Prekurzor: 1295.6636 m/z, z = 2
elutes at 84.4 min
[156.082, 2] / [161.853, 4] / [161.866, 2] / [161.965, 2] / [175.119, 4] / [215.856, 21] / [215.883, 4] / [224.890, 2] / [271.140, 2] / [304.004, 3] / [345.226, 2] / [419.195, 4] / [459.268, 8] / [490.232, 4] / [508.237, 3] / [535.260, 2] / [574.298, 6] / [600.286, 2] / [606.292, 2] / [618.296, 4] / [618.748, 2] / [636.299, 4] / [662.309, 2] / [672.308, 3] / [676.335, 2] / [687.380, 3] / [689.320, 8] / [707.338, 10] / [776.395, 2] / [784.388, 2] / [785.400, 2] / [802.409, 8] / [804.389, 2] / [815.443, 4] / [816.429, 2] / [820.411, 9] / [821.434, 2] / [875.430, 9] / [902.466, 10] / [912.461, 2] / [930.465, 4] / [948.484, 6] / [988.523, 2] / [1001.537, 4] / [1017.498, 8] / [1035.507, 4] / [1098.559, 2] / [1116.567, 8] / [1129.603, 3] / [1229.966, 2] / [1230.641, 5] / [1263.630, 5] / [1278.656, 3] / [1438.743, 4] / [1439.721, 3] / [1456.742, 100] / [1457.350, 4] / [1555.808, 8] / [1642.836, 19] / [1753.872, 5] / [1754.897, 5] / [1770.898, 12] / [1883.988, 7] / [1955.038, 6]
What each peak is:
175.119,y1+ +R
345.226,y3+ +GL
459.268,y4+ +N
574.298,y5+ +D
687.380,y6+ +L
815.443,y7+ +Q
902.466,y8+ +S
1001.537,y9+ +V
1129.603,y10+ +Q
1230.641,y11+ +T
1456.742,y13+ +PE
1555.808,y14+ +V
1642.836,y15+ +S
1770.898,y16+ +Q
1883.988,y17+ +L
1955.038,y18+ +A
508.237,b5+
636.299,b6+ +Q
707.338,b7+ +A
820.411,b8+ +L
948.484,b9+ +Q
1035.507,b10+ +S
1438.743,y13-H2O+
1439.721,y13-NH3+
1753.872,y16-NH3+
419.195,b4-H2O+
490.232,b5-H2O+
618.296,b6-H2O+
689.320,b7-H2O+
802.409,b8-H2O+
930.465,b9-H2O+
1017.498,b10-H2O+
1116.567,b11-H2O+
271.140,int AQA
Sequences that fit:
  TATYAQALQSVPETQVSQLDNGLR (confidence 99%)
Mods: none; Calculated mass: 2589.3035 Da; Precursor mass error: +3.5 ppm; Matched intensity: 74%; Bonds covered: 17 of 23; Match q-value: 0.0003; From protein: Cytochrome b-c1 complex subunit 1, mitochondrial (UQCRC1, P31800); Observed mass: 2589.313 Da; Cleavage: one end was not made by the enzyme

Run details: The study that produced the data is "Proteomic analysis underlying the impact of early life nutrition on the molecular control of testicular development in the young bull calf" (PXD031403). Derived from Bos taurus. Recorded for this sample: material: testes parenchyma. Enzyme: trypsin. How were the spectra acquired? On Q Exactive, using HCD.